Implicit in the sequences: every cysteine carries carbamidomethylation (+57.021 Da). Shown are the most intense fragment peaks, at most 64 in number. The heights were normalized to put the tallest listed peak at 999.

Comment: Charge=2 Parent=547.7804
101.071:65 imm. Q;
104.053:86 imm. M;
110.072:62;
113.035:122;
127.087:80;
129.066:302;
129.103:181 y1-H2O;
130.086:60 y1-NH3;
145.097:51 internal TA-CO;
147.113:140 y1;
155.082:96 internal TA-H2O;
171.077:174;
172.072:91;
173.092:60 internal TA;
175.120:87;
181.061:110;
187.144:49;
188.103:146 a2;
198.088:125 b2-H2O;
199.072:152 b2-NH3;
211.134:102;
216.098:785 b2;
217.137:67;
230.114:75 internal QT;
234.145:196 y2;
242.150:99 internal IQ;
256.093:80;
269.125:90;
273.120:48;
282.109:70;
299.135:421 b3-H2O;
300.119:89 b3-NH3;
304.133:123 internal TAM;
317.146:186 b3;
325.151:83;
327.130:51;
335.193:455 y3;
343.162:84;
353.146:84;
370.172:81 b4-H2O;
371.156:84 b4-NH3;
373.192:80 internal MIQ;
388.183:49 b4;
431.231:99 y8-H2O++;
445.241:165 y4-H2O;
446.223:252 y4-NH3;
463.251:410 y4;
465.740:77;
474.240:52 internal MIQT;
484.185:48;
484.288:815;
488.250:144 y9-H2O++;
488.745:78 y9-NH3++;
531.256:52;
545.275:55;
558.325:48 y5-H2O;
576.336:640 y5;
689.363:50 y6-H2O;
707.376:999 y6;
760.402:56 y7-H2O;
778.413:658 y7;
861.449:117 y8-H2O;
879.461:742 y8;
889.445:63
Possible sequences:
1. TNTAMIQTSK, 0.99
Mods: none; Precursor error: +2.3 ppm; Intensity explained: 74%; Protein match: Keratin, type I cytoskeletal 13 (KRT13, P13646); Residues: 309-318; Protein's organism: Homo sapiens; Observed mass: 1093.546 Da; Residues whose order the peaks leave open: T1-N2

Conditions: Organism of origin: Homo sapiens. Recorded for this sample: material: stimulated saliva; extract: LysC and trypsin digest; method: nano-LC C18 reversed phase, Q Exactive HF, top12 DDA HCD. Fragmented by HCD.